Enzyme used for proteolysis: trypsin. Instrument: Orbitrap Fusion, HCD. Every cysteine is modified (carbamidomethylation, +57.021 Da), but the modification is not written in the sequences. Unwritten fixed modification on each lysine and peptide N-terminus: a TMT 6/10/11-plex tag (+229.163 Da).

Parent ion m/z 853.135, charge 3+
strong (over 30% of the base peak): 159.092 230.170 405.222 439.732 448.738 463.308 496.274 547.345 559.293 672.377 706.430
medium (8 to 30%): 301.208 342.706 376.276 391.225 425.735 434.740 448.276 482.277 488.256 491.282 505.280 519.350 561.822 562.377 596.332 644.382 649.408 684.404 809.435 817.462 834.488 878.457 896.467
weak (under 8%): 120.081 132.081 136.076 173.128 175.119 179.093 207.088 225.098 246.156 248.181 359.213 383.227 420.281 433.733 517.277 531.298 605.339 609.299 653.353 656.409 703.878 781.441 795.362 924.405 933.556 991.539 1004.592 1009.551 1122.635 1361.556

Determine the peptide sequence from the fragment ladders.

The neutral mass is 2556.383 Da for the 3+ precursor at m/z 853.135.

y ladder as read from the C-terminus, with water plus a proton (19.018) as the base:
y1 376.276: +357.258 = K(+229.16)
y2 463.308: +87.032 = S
y3 562.377: +99.069 = V
y4 649.408: +87.031 = S
y5 706.430: +57.022 = G
y6 834.488: +128.058 = Q
y7 933.556: +99.068 = V
y8 1004.592: +71.036 = A
Whole peptide (MH+) minus the last y ion: 1552.80 = a gap (residues unknown)

b series from the N-terminal end, starting value H+ (1.007):
b1 359.213: +358.206 = E with the terminal +229.16
b2 488.256: +129.043 = E
b3 559.293: +71.037 = A
b4 672.377: +113.084 = L/I
b5 809.435: +137.058 = H
b6 896.467: +87.032 = S
b7 1009.551: +113.084 = L/I
b8 1122.635: +113.084 = L/I

b 1122.635 plus y 1004.592 differs from the neutral mass plus two protons by 431.17 = a gap (residues unknown)

Sequence with mass gaps: EEALHSLL[gap 431.17]AVQGSVSK. Any L could be I.

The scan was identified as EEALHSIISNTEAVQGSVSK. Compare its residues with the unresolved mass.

- SNTE: calculated 431.165, observed 431.17
Peptide mass: 2556.380 Da (calculated).

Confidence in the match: 99%
Identified fragments: HS-H2O internal 207.088 | HS internal 225.098 | tag ion 230.170 | b1 359.213 | y1 376.276 | b5²⁺ 405.222 | b6-H2O²⁺ 439.732 | b6²⁺ 448.738 | y2 463.308 | b2 488.256 | b7-H2O²⁺ 496.274 | b7²⁺ 505.280 | a3 531.298 | b3 559.293 | b8²⁺ 561.822 | y3 562.377 | b9-H2O²⁺ 596.332 | b9²⁺ 605.339 | a4 644.382 | y4 649.408 | b10-H2O²⁺ 653.353 | b4 672.377 | b11-H2O²⁺ 703.878 | y5 706.430 | a5 781.441 | b5 809.435 | y6-NH3 817.462 | y6 834.488 | b6-H2O 878.457 | b6 896.467 | y7 933.556 | b7-H2O 991.539 | y8 1004.592 | b7 1009.551 | b8 1122.635